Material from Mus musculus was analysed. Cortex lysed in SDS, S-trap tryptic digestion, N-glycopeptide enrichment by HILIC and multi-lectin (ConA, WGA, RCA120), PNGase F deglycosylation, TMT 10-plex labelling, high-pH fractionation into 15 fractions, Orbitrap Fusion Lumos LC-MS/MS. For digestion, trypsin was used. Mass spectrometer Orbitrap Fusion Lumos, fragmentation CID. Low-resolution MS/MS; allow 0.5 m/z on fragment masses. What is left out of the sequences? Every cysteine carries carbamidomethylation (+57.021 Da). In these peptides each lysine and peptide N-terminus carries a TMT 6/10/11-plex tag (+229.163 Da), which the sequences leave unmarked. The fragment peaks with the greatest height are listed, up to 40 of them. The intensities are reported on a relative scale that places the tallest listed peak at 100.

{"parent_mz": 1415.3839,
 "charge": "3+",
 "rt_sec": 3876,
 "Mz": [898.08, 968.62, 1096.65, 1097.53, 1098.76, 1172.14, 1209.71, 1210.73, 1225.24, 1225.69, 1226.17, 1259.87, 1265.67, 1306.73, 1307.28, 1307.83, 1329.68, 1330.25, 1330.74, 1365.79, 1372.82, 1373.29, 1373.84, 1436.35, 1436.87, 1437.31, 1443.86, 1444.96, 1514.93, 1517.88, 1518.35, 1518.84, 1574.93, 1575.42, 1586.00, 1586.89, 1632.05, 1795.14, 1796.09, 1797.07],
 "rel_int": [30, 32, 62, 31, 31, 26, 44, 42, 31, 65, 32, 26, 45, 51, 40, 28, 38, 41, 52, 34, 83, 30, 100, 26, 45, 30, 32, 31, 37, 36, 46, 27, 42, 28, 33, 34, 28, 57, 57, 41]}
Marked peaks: 968.62 -> y6+ | 1096.65 -> y7+ | 1209.71 -> y8+ | 1372.82 -> y9+ | 1443.86 -> y10+ | 1514.93 -> y11+ | 1586.00 -> y12+ | 1225.69 -> y20++ | 1307.28 -> y21++ | 1632.05 -> b10+ | 1795.14 -> b11+ | 898.08 -> b11++ | 1330.25 -> b19++ | 1365.79 -> b20++ | 1436.87 -> b22++ | 1518.35 -> b23++ | 1574.93 -> b24++ | 1097.53 -> y7+ isotope | 1210.73 -> y8+ isotope | 1444.96 -> y10+ isotope | 1586.89 -> y12+ isotope | 1796.09 -> b11+ isotope
Shortlist: {"KSPLTICFPEYPGSN[Deamidated]TYEDAAAYIQTQFESK": "low, 60%", "KSPLTICFPEYPGSNTYEDAAAYIQTQFESK as its M+1 isotope": "very low, 15%"}